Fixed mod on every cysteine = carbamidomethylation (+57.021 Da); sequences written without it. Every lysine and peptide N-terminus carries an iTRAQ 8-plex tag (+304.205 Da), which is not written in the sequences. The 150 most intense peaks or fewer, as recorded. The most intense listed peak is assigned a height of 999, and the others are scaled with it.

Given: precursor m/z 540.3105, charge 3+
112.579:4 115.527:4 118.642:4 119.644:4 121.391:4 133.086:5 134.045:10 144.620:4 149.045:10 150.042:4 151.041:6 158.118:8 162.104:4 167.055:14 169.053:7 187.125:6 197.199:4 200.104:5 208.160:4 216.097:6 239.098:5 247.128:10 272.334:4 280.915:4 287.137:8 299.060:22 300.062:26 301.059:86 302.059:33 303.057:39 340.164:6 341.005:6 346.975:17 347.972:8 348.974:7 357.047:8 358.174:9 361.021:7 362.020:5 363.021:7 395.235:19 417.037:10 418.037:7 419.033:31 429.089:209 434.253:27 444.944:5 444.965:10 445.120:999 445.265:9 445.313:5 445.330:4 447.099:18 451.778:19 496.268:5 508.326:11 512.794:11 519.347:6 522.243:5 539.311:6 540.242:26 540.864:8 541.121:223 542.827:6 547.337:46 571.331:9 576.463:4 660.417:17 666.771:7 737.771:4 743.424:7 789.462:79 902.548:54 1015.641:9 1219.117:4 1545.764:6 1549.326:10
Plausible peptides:
  ELIEIISGAAALD, probability 90%
Modified residues: only the fixed ones
Monoisotopic mass: 1617.9132 Da
Explained intensity: 11%
Bonds covered: 8 of 12
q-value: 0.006
Assignments:
| m/z | ion |
|---|---|
| 134.045 | y1 |
| 247.128 | y2 |
| 434.253 | b1 |
| 547.337 | b2 |
| 660.417 | b3 |
| 789.462 | b4 |
| 902.548 | b5 |
| 1015.641 | b6 |
| 519.347 | a2 |

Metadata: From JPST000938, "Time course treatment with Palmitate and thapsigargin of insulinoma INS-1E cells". The sample was obtained from Rattus rattus. Conditions of this sample: material: INS-1E insulinoma cells; strain: INS-1E. The protein sample was treated with trypsin for digestion. The fragmentation method was HCD, and the measurements were made on LTQ Orbitrap Velos.